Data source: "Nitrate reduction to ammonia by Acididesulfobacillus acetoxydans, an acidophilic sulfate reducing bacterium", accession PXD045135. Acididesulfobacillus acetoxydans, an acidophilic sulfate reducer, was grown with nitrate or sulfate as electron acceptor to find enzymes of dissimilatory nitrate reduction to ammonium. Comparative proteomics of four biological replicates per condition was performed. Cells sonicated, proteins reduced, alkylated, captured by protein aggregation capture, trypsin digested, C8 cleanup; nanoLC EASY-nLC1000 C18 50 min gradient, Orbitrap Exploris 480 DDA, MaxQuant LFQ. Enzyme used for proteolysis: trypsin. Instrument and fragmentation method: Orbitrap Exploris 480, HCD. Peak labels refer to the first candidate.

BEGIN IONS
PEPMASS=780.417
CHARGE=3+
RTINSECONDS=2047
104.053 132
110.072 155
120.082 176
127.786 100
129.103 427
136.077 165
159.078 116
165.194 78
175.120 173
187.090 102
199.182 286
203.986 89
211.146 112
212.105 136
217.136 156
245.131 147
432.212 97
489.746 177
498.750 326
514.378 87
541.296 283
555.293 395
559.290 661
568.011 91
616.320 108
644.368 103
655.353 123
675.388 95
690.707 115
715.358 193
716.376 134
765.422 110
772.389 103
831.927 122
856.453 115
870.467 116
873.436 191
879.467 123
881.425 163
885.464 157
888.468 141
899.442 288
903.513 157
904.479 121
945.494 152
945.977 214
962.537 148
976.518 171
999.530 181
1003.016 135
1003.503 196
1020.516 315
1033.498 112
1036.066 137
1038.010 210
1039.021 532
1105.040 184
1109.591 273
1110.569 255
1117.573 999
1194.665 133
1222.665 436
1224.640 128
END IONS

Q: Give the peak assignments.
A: 175.120 (y1) | 644.368 (y6) | 873.436 (y8) | 1020.516 (y9) | 1117.573 (y10) | 559.290 (y10(2+)) | 245.131 (b2) | 715.358 (b6) | 899.442 (b8) | 498.750 (b9(2+)) | 1109.591 (b10) | 555.293 (b10(2+)) | 1222.665 (b11) | 1003.503 (y9-NH3) | 904.479 (y17-NH3(2+)) | 881.425 (b8-H2O) | 489.746 (b9-H2O(2+)) | 217.136 (a2) | 1194.665 (a11) | 211.146 (internal-PL) | 120.082 (Imm-F)

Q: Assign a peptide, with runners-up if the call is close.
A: PFNRAEPSPLLPFNDDLALGR (prob. 0.99)

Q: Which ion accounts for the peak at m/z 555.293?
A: m/z 555.293 corresponds to b10(2+), i.e. the first 10 residues (PFNRAEPSPL), charge 2+.